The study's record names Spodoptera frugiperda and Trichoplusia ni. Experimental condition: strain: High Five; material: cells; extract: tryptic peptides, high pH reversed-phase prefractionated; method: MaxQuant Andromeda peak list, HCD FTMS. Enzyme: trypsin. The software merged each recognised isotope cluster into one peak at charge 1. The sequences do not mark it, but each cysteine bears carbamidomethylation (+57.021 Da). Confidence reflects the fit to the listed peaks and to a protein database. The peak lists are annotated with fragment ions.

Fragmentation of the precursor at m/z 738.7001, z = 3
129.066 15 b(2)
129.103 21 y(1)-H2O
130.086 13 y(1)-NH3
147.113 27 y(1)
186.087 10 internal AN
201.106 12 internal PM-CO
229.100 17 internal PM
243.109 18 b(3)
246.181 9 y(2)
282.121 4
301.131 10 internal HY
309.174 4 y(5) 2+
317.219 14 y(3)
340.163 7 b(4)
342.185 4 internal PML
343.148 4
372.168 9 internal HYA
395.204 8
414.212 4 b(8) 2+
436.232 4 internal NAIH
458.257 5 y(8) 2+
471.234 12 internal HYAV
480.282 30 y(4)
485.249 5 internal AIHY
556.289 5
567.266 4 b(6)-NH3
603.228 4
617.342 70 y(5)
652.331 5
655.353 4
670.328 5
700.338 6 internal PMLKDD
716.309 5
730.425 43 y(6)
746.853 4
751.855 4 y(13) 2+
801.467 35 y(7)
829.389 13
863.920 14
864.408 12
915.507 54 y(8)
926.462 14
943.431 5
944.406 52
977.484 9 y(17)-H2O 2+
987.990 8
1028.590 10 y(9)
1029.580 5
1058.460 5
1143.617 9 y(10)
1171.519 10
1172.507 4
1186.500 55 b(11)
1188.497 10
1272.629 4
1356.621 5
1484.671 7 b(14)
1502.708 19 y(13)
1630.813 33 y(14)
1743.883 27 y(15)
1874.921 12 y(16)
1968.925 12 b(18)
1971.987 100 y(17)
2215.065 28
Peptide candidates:
1. GANPMLKDDEDLNAIHYAVK (0.99)
Mods: none
Formula: C96H152N26O32S
Theoretical neutral mass: 2213.0787 Da
Cleavages seen: 17 of 19
Protein match: Uncharacterized protein LOC113500911 (LOC113500911, A0A7E5WAG9)
Protein positions: 652-671
Neutral mass: 2213.078 Da